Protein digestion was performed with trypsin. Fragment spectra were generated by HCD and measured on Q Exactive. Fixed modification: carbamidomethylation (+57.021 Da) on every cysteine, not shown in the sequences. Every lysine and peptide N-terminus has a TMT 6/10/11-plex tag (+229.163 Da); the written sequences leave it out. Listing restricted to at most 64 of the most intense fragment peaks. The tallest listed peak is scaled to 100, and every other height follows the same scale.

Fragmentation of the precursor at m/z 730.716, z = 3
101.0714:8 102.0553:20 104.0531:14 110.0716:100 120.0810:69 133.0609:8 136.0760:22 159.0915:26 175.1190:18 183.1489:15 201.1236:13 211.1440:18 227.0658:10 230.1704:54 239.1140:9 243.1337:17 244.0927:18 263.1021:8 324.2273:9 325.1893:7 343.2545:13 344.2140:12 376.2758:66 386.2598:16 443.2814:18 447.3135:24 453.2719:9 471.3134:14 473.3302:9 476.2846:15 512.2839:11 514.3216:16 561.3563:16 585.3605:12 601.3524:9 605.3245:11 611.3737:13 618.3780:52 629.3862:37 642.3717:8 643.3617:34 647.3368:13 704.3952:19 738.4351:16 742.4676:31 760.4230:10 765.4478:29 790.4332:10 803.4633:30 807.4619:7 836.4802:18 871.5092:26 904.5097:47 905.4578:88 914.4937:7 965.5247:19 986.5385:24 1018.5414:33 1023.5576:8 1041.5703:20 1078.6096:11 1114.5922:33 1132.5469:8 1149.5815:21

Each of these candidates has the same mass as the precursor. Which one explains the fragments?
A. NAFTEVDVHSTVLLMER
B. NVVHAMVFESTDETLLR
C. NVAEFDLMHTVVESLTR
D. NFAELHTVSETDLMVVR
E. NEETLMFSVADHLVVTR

Answer: C

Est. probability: 99%
Peaks accounted for:
102.0553  Imm-E
104.0531  Imm-M
110.0716  Imm-H
120.0810  Imm-F
175.1190  y1
201.1236  internal TV
230.1704  intact tag
239.1140  internal HT
263.1021  internal FD
344.2140  b1
443.2814  b2
476.2846  y4
512.2839  y9-H2O^2+
514.3216  b3
605.3245  y5
643.3617  b4
704.3952  y6
790.4332  b5
803.4633  y7
904.5097  y8
905.4578  b6
1018.5414  b7
1023.5576  y9-H2O
1041.5703  y9
1132.5469  b8-NH3
1149.5815  b8